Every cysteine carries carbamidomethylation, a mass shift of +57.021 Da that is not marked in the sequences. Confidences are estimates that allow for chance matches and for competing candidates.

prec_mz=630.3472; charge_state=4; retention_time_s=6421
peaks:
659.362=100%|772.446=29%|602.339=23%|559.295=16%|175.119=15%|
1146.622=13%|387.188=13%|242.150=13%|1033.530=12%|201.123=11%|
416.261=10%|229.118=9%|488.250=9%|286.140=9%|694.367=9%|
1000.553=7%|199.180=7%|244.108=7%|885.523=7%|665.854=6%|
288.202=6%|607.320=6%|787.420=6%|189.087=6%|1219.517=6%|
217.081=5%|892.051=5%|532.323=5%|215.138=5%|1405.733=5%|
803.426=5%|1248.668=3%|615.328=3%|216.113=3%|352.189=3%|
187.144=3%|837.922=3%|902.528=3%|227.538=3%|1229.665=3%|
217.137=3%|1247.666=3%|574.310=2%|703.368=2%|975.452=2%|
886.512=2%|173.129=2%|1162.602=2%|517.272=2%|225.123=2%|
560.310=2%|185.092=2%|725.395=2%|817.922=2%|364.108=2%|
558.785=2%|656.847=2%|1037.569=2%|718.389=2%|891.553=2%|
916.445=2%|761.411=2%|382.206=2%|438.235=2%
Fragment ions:
- 659.362: y5
- 772.446: y6
- 602.339: y4
- 175.119: y1
- 1146.622: b10
- 387.188: internal-TGLD
- 242.150: b2
- 1033.530: b9
- 201.123: internal-VT
- 416.261: y3
- 229.118: internal-VE
- 286.140: internal-GLD
- 694.367: b13-H2O²⁺
- 1000.553: y8
- 244.108: internal-GW
- 885.523: y7
- 665.854: b12-H2O²⁺
- 288.202: y2
- 607.320: b5
- 215.138: internal-LT
- 1405.733: b13
- 1248.668: b11 isotope
- 615.328: b11-H2O²⁺
- 216.113: internal-GW-CO
- 187.144: internal-LT-CO
- 1247.666: b11
- 703.368: b13²⁺
- 173.129: internal-VT-CO
- 517.272: b9²⁺
- 225.123: b2-NH3
Best candidate: LQVEHPVTELTTGLDLIGWQLR [0.99]
Monoisotopic mass: 2517.3591 Da
Bond coverage: 14 of 21
Stretches of unproven order: L1-Q2, V3-H5, P6-E9, T12-G13

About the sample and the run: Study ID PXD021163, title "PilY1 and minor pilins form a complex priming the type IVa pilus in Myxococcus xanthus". Species: Myxococcus xanthus DK 1622. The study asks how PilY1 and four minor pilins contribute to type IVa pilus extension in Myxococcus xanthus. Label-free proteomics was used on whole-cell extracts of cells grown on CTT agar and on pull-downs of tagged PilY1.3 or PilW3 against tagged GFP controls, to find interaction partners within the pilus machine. The sample: strain: DK1622 derivative. Protein cleavage by trypsin. The instrument in this experiment was Q Exactive.